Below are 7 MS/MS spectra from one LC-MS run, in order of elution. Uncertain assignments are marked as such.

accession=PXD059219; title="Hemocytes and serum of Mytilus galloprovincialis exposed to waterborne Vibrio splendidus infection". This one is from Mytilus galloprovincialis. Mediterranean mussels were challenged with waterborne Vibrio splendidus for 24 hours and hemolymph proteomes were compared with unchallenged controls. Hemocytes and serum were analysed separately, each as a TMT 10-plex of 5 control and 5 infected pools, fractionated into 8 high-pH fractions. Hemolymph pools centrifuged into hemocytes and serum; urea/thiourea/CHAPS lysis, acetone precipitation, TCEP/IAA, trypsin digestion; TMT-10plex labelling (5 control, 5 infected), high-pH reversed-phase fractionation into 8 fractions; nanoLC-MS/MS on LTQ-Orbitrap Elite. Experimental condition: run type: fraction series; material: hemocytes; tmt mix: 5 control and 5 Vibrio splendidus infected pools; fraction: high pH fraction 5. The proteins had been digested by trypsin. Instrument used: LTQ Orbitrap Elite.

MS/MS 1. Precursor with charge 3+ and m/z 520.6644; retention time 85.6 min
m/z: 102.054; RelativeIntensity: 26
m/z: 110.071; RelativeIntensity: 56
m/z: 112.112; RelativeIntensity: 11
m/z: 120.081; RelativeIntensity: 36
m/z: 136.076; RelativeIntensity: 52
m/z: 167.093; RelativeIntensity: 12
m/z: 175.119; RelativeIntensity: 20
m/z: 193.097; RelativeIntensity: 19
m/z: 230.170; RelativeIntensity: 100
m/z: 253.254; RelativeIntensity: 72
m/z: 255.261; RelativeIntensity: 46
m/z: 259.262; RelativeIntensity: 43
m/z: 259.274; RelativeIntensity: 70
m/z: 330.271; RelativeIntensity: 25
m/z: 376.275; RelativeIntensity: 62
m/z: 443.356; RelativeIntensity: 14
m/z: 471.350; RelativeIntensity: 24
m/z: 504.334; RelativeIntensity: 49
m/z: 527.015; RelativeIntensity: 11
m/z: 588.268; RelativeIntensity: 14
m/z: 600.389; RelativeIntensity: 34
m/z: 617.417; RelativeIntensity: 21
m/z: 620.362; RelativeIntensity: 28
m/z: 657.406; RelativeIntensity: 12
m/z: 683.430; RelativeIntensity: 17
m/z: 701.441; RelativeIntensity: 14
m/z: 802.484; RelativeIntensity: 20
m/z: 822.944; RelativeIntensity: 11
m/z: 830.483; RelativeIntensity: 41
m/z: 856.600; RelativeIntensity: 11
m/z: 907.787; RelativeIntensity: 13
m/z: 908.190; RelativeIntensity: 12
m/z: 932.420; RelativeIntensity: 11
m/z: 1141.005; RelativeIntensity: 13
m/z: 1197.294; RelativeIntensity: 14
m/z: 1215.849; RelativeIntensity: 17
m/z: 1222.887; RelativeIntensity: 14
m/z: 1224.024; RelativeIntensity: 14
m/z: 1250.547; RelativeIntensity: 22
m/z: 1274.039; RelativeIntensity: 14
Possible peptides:
- K(tmt)LETELIQK(tmt)	0.95
Modifications: a TMT 6/10/11-plex tag on K1 and a TMT 6/10/11-plex tag on K9
Formula: C65[13C]8H128N14[15N]2O20
Calculated mass: 1558.9700 Da
Mass error: +0.9 ppm
Explained intensity: 40%
Taxon: Mytilus galloprovincialis
Residues whose order the peaks leave open: K1-L2
Fragment ions:
m/z 102.054: imm(E)
m/z 230.170: tag ion
m/z 330.271: a1+
m/z 376.275: y1+
m/z 443.356: a2+
m/z 471.350: b2+
m/z 504.334: y2+
m/z 600.389: b3+
m/z 617.417: y3+
m/z 683.430: b4-H2O+
m/z 701.441: b4+
m/z 802.484: a5+
m/z 830.483: b5+

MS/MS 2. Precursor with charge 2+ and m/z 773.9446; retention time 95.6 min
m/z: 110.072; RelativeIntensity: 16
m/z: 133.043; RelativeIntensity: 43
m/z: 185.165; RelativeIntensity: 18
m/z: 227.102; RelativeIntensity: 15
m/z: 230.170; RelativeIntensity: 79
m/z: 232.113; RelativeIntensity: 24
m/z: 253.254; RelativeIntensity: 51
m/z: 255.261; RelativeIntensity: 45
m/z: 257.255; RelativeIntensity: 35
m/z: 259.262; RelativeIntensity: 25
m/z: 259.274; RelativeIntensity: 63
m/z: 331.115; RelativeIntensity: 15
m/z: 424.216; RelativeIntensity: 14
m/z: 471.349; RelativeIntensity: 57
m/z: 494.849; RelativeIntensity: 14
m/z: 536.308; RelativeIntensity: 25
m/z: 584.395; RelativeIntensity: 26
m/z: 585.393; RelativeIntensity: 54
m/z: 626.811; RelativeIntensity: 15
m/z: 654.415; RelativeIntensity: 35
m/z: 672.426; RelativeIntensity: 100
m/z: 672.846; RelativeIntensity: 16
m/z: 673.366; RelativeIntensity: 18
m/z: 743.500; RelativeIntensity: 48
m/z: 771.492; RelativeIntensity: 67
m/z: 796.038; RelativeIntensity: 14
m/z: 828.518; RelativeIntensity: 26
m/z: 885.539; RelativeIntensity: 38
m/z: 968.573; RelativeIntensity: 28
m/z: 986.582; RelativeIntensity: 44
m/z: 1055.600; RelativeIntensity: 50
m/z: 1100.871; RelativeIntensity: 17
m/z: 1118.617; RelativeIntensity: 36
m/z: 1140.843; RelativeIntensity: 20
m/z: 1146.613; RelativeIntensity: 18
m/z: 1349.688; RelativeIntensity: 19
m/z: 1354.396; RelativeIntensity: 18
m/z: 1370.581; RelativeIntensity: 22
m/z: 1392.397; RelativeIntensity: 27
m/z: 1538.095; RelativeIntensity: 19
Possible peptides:
- K(tmt)INSVGGTC(cam)VLVA	0.90
Modifications: a TMT 6/10/11-plex tag on K1 and carbamidomethylation on C9
Formula: C64[13C]4H120N17[15N]O20S
Calculated mass: 1545.8752 Da
Mass error: -0.3 ppm
Explained intensity: 51%
Residues whose order the peaks leave open: K1-I2, V10-A13
Fragment ions:
m/z 133.043: imm(C(cam))
m/z 230.170: tag ion
m/z 471.349: b2+
m/z 585.393: b3+
m/z 654.415: b4-H2O+
m/z 672.426: b4+
m/z 743.500: a5+
m/z 771.492: b5+
m/z 828.518: b6+
m/z 885.539: b7+
m/z 968.573: b8-H2O+
m/z 986.582: b8+
m/z 1118.617: a9+
m/z 1146.613: b9+

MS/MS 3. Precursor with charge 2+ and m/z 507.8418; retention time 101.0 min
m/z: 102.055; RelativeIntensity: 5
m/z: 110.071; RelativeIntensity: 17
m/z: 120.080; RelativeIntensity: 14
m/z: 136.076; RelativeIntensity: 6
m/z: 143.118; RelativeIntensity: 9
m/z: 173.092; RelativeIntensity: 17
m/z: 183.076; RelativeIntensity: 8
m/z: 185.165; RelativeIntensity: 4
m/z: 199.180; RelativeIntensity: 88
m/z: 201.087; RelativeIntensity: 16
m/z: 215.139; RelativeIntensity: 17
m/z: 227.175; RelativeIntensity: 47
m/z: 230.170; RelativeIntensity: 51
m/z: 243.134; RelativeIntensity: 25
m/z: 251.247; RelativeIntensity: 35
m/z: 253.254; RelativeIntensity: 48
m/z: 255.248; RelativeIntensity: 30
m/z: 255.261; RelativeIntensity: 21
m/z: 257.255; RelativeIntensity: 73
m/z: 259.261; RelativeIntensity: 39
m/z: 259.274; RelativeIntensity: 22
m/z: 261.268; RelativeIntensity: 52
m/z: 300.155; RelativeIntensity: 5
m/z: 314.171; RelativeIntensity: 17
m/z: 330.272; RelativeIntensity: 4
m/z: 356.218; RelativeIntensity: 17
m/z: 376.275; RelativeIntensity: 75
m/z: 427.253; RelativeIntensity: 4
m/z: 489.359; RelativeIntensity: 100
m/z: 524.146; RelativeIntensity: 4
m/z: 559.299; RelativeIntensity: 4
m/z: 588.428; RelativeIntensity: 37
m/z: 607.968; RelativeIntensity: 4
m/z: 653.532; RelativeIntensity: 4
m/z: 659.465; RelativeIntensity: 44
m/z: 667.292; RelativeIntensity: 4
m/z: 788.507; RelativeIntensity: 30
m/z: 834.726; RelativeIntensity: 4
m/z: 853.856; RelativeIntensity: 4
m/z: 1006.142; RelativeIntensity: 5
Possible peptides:
- ILEAVLK(tmt)	0.98
Modifications: a TMT 6/10/11-plex tag on K7
Formula: C45[13C]4H88N9[15N]O12
Calculated mass: 1013.6688 Da
Mass error: +0.3 ppm
Explained intensity: 60%
Residues whose order the peaks leave open: none
Fragment ions:
m/z 102.055: imm(E)
m/z 173.092: int(EA-CO)
m/z 183.076: int(EA-H2O)
m/z 199.180: a2+
m/z 201.087: int(EA)
m/z 215.139: int(LE-CO)
m/z 227.175: b2+
m/z 230.170: tag ion
m/z 243.134: int(LE)
m/z 300.155: int(EAV)
m/z 314.171: int(LEA)
m/z 356.218: b3+
m/z 376.275: y1+
m/z 427.253: b4+
m/z 489.359: y2+
m/z 588.428: y3+
m/z 659.465: y4+
m/z 788.507: y5+

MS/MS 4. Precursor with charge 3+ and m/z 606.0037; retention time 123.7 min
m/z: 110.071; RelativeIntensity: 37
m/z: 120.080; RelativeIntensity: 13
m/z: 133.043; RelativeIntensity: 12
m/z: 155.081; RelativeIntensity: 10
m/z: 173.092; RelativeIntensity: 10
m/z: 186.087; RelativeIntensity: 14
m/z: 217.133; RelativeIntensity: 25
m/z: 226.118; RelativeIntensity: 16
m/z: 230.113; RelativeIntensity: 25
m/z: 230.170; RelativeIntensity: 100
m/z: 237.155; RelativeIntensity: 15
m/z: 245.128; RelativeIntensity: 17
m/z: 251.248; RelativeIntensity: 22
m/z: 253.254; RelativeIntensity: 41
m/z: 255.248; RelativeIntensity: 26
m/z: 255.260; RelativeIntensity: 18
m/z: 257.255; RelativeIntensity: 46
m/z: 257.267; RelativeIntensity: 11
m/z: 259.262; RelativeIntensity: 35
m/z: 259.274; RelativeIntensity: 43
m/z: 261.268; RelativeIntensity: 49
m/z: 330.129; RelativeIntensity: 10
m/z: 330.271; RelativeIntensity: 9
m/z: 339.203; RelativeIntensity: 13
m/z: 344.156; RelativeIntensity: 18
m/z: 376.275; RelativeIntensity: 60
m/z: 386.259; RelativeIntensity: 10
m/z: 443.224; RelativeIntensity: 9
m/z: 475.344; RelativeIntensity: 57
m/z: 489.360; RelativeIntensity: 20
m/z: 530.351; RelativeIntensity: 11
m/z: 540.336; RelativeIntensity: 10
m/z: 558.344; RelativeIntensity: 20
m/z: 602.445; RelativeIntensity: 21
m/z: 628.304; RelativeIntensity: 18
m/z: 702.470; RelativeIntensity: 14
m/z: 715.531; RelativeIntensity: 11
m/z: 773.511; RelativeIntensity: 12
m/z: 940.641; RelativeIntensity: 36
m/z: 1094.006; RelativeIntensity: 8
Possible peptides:
- TQNVNAAC(cam)AIANIVK(tmt)	0.99
Modifications: carbamidomethylation on C8 and a TMT 6/10/11-plex tag on K15
Formula: C74[13C]4H135N22[15N]O24S
Calculated mass: 1814.9876 Da
Mass error: +0.9 ppm
Explained intensity: 34%
Taxon: Mytilus galloprovincialis
Residues whose order the peaks leave open: T1-Q2, N5-A6, A7-I10, N12-I13
Fragment ions:
m/z 133.043: imm(C(cam))
m/z 230.113: b2+
m/z 230.170: tag ion
m/z 344.156: b3+
m/z 376.275: y1+
m/z 443.224: b4+
m/z 475.344: y2+
m/z 628.304: b6+
m/z 702.470: y4+
m/z 773.511: y5+

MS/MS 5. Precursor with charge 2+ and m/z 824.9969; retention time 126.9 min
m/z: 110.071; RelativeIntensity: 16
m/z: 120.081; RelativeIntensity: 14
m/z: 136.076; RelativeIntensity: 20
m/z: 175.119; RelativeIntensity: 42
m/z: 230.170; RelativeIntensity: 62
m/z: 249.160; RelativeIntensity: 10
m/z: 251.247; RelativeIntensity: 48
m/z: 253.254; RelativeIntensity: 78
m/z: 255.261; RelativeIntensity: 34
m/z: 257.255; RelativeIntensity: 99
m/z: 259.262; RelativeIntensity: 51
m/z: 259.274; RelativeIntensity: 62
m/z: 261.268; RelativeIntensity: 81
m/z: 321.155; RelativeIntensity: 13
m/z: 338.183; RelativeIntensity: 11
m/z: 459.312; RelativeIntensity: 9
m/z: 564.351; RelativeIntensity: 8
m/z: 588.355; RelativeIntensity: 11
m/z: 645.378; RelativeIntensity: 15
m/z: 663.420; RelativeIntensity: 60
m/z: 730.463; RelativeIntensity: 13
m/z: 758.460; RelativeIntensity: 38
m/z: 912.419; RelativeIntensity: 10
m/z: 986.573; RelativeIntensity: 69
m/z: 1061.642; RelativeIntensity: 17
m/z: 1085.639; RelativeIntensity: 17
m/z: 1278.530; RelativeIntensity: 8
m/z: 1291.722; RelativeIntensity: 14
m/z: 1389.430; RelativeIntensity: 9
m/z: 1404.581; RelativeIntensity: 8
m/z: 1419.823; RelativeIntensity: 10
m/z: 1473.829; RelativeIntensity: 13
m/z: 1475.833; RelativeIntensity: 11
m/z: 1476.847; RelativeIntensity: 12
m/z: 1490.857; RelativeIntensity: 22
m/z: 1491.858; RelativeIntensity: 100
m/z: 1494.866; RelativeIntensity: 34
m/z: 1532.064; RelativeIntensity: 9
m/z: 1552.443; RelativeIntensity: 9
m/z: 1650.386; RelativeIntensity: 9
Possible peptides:
- K(tmt)TEGLIDVIIYR	0.60
- (tmt)-KTEGLIDVIIYR	0.35
These differ only in where the modification sits.
Taxon: Mytilus galloprovincialis
Fragment ions under the best match:
m/z 136.076: imm(Y)
m/z 175.119: y1+
m/z 230.170: tag ion
m/z 321.155: y2-NH3+
m/z 338.183: y2+
m/z 459.312: b2+
m/z 564.351: y4+
m/z 588.355: b3+
m/z 645.378: b4+
m/z 663.420: y5+
m/z 730.463: a5+
m/z 758.460: b5+
m/z 986.573: b7+
m/z 1061.642: y9+
m/z 1085.639: b8+
m/z 1291.722: y11+

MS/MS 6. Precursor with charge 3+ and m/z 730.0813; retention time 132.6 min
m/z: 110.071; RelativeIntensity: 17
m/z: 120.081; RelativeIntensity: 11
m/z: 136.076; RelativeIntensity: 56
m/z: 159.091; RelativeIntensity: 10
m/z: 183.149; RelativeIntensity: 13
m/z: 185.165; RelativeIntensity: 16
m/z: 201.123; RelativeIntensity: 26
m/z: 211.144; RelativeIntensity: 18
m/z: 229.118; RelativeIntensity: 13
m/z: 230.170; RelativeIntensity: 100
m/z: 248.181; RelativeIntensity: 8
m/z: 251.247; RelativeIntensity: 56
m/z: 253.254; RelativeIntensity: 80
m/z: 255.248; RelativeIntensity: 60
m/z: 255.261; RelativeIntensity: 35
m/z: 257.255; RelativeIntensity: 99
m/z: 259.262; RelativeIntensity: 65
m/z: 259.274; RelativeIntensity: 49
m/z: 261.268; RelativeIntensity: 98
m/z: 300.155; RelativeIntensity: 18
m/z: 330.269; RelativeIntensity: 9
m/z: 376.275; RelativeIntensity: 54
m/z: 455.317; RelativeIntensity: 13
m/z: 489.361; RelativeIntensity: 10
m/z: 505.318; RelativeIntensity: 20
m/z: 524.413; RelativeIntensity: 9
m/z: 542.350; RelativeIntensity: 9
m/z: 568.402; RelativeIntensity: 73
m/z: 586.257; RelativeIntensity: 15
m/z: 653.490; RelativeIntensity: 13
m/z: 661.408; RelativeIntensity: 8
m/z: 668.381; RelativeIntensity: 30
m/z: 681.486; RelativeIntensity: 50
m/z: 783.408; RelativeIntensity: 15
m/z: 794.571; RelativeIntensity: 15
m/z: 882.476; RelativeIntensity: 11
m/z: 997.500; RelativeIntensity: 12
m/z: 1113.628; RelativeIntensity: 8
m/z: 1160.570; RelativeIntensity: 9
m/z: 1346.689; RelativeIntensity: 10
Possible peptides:
- K(tmt)PLIIAYYDVDYEK(tmt)	0.99
Modifications: a TMT 6/10/11-plex tag on K1 and a TMT 6/10/11-plex tag on K14
Formula: C99[13C]8H164N18[15N]2O28
Calculated mass: 2187.2233 Da
Mass error: -0.6 ppm
Explained intensity: 39%
Taxon: Mytilus galloprovincialis
Residues whose order the peaks leave open: K1-P2, A6-Y7
Fragment ions:
m/z 136.076: imm(Y)
m/z 230.170: tag ion
m/z 330.269: a1+
m/z 376.275: y1+
m/z 455.317: b2+
m/z 505.318: y2+
m/z 568.402: b3+
m/z 653.490: a4+
m/z 668.381: y3+
m/z 681.486: b4+
m/z 783.408: y4+
m/z 794.571: b5+
m/z 882.476: y5+
m/z 997.500: y6+
m/z 1160.570: y7+

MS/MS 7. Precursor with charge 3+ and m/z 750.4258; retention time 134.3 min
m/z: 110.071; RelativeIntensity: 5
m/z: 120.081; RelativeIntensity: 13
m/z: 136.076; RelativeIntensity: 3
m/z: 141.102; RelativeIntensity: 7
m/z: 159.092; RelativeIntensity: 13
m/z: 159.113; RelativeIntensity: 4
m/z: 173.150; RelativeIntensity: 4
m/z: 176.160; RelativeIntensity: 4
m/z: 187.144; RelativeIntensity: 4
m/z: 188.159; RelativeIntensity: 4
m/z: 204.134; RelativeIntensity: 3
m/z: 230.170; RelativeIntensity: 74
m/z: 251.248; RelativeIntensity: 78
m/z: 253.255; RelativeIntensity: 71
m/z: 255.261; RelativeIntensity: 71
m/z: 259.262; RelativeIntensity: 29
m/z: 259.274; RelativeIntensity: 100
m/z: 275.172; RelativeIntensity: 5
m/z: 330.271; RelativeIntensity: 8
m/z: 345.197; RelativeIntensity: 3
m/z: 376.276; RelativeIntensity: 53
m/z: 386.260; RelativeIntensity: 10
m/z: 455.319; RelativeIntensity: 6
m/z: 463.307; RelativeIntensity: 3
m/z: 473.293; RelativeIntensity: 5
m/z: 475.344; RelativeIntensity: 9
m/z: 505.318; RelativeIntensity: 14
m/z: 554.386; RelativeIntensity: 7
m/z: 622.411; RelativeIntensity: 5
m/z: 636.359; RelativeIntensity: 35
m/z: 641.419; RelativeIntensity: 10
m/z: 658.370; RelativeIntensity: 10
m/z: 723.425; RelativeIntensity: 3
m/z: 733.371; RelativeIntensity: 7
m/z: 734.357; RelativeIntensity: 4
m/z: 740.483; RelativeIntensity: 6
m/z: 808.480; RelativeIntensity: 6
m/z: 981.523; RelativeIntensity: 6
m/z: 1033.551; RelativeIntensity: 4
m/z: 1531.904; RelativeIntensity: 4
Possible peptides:
- VSPK(tmt)VWETLGDGEFVK(tmt)	0.85
- something unlisted	0.15
Modifications: a TMT 6/10/11-plex tag on K4 and a TMT 6/10/11-plex tag on K16
Formula: C99[13C]8H167N21[15N]2O29
Calculated mass: 2248.2509 Da
Mass error: +2.1 ppm
Explained intensity: 27%
Taxon: Mytilus galloprovincialis
Residues whose order the peaks leave open: V1-K4, W6-D11, G12-E13
Fragment ions:
m/z 120.081: imm(F)
m/z 159.092: imm(W)
m/z 159.113: a2+
m/z 230.170: tag ion
m/z 376.276: y1+
m/z 475.344: y2+
m/z 622.411: y3+
m/z 641.419: b4+
m/z 740.483: b5+
m/z 808.480: y5+